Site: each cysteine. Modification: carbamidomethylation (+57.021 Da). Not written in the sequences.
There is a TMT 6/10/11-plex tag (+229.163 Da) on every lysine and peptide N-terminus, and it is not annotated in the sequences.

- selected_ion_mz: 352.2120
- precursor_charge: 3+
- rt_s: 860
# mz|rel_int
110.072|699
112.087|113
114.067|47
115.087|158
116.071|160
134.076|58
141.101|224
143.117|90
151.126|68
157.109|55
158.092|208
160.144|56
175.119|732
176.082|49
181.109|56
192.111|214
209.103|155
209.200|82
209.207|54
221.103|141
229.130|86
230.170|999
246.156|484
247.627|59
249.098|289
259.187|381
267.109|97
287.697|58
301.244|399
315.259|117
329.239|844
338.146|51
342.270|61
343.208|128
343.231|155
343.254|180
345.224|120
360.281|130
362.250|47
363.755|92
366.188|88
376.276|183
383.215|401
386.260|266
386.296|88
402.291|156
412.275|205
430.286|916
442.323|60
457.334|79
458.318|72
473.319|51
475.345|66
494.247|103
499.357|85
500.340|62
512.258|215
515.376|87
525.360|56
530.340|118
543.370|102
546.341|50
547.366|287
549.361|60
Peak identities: 175.119 = y1 | 246.156 = y2 | 383.215 = y3 | 192.111 = y3++ | 512.258 = y4 | 329.239 = b1 | 430.286 = b2 | 543.370 = b3 | 157.109 = y1-H2O | 158.092 = y1-NH3 | 229.130 = y2-NH3 | 366.188 = y3-NH3 | 494.247 = y4-H2O | 247.627 = y4-H2O++ | 412.275 = b2-H2O | 525.360 = b3-H2O | 301.244 = a1 | 402.291 = a2 | 515.376 = a3 | 181.109 = int. HA-CO | 209.103 = int. HA | 249.098 = int. EH-H2O | 267.109 = int. EH | 338.146 = int. EHA | 110.072 = Imm-H | 112.087 = Imm-R-NH3 | 230.170 = intact tag
Best hit: VTIEHAR 0.99
PTMs: only the fixed ones
Theoretical neutral mass: 1053.6134 Da
Precursor mass error: +0.7 ppm
Share of listed intensity explained: 65%
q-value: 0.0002

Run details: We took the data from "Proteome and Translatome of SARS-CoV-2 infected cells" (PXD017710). Species: Homo sapiens. Recorded for this sample: run type: fraction series; material: cells; fraction: 7. The digest was prepared with trypsin. Measured on Q Exactive HF (HCD).